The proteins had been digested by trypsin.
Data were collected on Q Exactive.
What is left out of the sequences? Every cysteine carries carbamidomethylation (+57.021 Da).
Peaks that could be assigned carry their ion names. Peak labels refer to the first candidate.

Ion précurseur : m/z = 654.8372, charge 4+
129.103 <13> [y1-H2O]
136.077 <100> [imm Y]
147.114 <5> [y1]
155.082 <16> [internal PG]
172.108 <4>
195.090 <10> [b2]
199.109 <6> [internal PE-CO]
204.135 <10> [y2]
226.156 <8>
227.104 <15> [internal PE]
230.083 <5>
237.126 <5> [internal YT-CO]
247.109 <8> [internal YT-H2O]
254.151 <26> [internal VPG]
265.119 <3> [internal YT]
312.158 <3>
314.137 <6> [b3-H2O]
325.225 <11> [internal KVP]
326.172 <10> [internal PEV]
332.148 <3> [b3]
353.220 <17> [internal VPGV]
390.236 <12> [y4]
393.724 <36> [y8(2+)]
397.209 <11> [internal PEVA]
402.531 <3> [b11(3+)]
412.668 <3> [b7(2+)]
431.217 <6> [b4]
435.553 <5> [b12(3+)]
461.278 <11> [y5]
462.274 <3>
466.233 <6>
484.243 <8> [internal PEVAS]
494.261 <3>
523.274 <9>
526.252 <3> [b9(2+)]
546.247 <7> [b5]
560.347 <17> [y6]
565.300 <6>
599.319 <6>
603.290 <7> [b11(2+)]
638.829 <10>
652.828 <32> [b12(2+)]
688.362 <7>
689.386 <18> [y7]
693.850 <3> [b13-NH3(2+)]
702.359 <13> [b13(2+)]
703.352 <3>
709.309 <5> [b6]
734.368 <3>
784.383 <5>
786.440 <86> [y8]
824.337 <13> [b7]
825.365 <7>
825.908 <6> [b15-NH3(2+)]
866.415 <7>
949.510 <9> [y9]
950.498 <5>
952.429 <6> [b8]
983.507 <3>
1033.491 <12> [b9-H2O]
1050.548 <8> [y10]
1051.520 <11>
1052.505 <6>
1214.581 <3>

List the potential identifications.
* HGHVDYDKVPGVVYTYPEVASVGK - secure, 99%

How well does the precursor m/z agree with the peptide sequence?
Since the calculated m/z is 654.8328, the error works out to +6.8 ppm.

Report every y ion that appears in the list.
y1, y2, y4, y5, y6, y7, y8, y9 and y10.

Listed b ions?
b2, b3, b4, b5, b6, b7, b8, b9, b11, b12 and b13.